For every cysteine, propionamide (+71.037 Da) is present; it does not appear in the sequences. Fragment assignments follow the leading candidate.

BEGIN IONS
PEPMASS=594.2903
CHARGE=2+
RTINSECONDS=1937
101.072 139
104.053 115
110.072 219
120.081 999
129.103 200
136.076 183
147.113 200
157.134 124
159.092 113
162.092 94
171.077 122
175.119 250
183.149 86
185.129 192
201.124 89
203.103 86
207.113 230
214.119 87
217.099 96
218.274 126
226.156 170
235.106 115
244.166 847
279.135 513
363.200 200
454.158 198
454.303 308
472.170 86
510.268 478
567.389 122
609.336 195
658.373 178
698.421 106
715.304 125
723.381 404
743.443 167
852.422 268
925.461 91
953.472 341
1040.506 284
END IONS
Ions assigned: 175.12 [y1] | 363.20 [y3] | 510.27 [y4] | 609.34 [y5] | 723.38 [y6] | 852.42 [y7] | 953.47 [y8] | 1040.51 [y9] | 235.11 [b2] | 217.10 [b2-H2O] | 207.11 [a2] | 214.12 [int. NV] | 120.08 [Imm-F]
Peptide: FSTENVFSTR (confidence 0.99)
Formula: C52H78N14O18; Theoretical neutral mass: 1186.5619 Da; Backbone bonds with an ion: 8 of 9; Termini: one end was not made by the enzyme

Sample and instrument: The sample was digested using trypsin. Run on Q Exactive.